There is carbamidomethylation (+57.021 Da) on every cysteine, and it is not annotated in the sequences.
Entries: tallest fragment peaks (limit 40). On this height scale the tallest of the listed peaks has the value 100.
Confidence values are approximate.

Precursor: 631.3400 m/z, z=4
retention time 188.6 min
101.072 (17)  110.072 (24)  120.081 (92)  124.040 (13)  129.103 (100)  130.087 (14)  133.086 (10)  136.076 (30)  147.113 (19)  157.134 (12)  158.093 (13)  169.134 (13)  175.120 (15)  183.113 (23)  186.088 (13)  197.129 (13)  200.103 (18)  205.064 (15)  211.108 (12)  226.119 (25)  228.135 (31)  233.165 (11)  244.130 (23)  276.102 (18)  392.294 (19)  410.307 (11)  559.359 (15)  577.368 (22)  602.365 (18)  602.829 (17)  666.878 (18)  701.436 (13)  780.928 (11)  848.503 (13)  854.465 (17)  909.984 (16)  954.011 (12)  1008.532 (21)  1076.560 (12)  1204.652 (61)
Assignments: 147.113 [y1+ +K], 602.365 [y5+], 701.436 [y6+ +V], 848.503 [y7+ +F], 1008.532 [y8+ +C], 1204.652 [y10+ +PV], 602.829 [y10++], 666.878 [y11++ +K], 780.928 [y13++ +ID], 854.465 [y14++ +F], 954.011 [y16++ +AQ], 228.135 [b2+ +IN], 129.103 [y1-H2O+], 130.087 [y1-NH3+], 909.984 [y15-NH3++], 211.108 [b2-NH3+], 158.093 [NA-CO internal], 169.134 [PV-CO internal], 186.088 [NA internal], 197.129 [PV internal], 200.103 [AQ internal], 205.064 [GM[Oxidation] internal], 244.130 [DK internal], 276.102 [AGM[Oxidation] internal], 101.072 [Imm-Q], 120.081 [Imm-F]
Sequences that fit:
- INAGM[Oxidation]LAQFIDKPVCFVGRLEK - very high
Modifications: oxidation on M5
Theoretical neutral mass: 2521.3185 Da
Mass error: +4.9 ppm
Protein match: Replication protein A 14 kDa subunit (RPA3, P35244)
Protein positions: 12-33
Species: Homo sapiens
Observed mass: 2521.331 Da

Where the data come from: Source species: Homo sapiens. Cytoplasmic protein fraction of PBMCs, tryptic digestion, shotgun LC-MS/MS on a Q Exactive. Recorded for this sample: material: peripheral blood mononuclear cells; treatment: inflammatory stimulation; extract: cytoplasmic protein fraction; method: Q Exactive, shotgun LC-MS/MS. The peptides result from digestion with trypsin. These are HCD spectra.